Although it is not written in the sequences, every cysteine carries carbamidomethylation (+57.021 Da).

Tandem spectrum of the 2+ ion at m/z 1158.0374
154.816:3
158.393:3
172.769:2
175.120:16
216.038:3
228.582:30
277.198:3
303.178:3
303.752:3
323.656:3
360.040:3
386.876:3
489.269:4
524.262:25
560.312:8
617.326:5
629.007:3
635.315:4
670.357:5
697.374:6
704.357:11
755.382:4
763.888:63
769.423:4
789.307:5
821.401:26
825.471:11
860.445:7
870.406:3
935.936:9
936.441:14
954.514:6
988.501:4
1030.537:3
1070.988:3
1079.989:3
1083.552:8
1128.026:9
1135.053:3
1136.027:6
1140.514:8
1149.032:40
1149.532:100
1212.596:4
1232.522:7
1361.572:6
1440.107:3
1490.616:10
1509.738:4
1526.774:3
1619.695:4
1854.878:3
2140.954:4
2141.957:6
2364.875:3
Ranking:
1) IAMENDDGRTEEEKHSAVQR (secure)
Mods: none
Elemental formula: C92H151N31O37S
Calculated mass: 2314.0608 Da
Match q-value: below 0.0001
Source protein: Ataxin-2-like protein (ATXN2L, Q8WWM7)
Residues: 313-332
Neutral mass: 2314.060 Da
Order taken from the database: I1-E4, N5-D6, G8-T10, S16-V18
Ions assigned: y1 = 175.12; y2 = 303.18; y5 = 560.31; y6 = 697.37; y7 = 825.47; y8 = 954.51; y9 = 1083.55; y10 = 1212.60; y13 = 1526.77; y13 2+ = 763.89; y14 2+ = 821.40; y16 2+ = 935.94; b7 = 789.31; b11 = 1232.52; b12 = 1361.57; b13 = 1490.62; b19 = 2140.95; b19 2+ = 1070.99; y13-NH3 = 1509.74; y13-NH3 2+ = 755.38; y15-NH3 2+ = 870.41; precursor-H2O 2+ = 1149.03; precursor-NH3 2+ = 1149.53; y16 2+ isotope = 936.44; b19 isotope = 2141.96

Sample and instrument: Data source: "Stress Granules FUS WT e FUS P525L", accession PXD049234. The sample was sourced from Homo sapiens. Sample details: material: stress granule immunoprecipitate; genotype: FUS P525L; treatment: anti-GFP pull-down (GFP-G3BP1); stress: sodium arsenite 0.5 mM. The digesting enzyme was trypsin. Mass spectrometer: Orbitrap Exploris 480. Fragmentation method: HCD.